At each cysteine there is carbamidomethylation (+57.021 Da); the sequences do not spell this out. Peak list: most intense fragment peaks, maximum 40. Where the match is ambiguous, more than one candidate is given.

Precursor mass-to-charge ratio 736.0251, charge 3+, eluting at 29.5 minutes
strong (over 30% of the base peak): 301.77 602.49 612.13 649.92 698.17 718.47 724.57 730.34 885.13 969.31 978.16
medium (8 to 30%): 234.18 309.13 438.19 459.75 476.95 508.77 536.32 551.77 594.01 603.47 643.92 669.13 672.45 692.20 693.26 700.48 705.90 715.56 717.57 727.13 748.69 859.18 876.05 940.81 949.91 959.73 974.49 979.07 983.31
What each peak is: {"234.18": "b3-18", "301.77": "y5^2", "309.13": "b4", "438.19": "b5", "602.49": "y5", "603.47": "y5+i", "612.13": "y11^2", "698.17": "y20^3", "717.57": "y6", "730.34": "precursor-18^3", "748.69": "y14^2", "876.05": "y17-18^2", "885.13": "y17^2", "949.91": "y18^2", "978.16": "y19^2"}
Likeliest peptide: GGHGEGSESADHLIAADGTLRR - 0.90
Chemical formula: C89H144N32O34; Share of listed intensity explained: 49%; Bond coverage: 8 of 21; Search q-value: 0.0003; Protein: hydroxymethylpyrimidine kinase (thiD, A0A2N9AJC6); Position in protein: 177-198; Organism: Methylorubrum extorquens; Neutral mass: 2205.053 Da; Stretches of unproven order: G6-E8, S9-D11, H12-A16, G18-R22

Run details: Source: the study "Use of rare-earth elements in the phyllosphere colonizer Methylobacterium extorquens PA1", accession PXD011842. The specimen is from Methylorubrum extorquens PA1. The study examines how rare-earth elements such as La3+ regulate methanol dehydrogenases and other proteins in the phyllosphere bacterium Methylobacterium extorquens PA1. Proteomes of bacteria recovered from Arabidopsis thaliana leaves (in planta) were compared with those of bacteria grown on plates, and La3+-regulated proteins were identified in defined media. Recorded for this sample: strain: PA1; material: bacterial cells. Proteins were proteolysed with trypsin. Data were collected with HCD fragmentation on Orbitrap Fusion. Low-resolution MS/MS; allow 0.5 m/z on fragment masses.